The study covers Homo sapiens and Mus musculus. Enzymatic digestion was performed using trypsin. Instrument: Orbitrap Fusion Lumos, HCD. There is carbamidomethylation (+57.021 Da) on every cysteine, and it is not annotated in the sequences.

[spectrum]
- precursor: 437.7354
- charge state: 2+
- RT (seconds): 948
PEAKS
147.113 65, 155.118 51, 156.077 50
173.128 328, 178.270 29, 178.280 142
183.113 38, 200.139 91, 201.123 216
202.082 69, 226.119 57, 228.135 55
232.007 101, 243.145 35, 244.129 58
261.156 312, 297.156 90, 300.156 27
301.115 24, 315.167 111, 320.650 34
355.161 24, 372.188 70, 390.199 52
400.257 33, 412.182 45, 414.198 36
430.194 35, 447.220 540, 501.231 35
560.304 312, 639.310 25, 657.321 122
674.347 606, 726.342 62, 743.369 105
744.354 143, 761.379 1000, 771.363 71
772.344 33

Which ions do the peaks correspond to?
761.38 is y7, 674.35 is y6, 447.22 is y4, 173.13 is a2, 560.30 is y5, 261.16 is y2, 201.12 is b2, 744.35 is y7-NH3, 657.32 is y6-NH3, 315.17 is b3, 743.37 is y7-H2O, 200.14 is NL-CO internal, 297.16 is b3-H2O, 372.19 is y3-H2O, 202.08 is SN internal, 147.11 is y1, 244.13 is y2-NH3, 228.14 is NL internal, 390.20 is y3, 183.11 is b2-H2O, 414.20 is NLGE internal, 430.19 is y4-NH3, 243.15 is y2-H2O, 300.16 is LGE internal, 301.12 is GEN internal

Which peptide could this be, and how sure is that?
* LSNLGENK, probability 0.99

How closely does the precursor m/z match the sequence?
Calculation gives m/z 437.7351, hence an error of +0.7 ppm.

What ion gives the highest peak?
Ion: y7. m/z: 761.379. Corresponds to the last 7 residues (SNLGENK), charge 1+.

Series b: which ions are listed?
b2 and b3.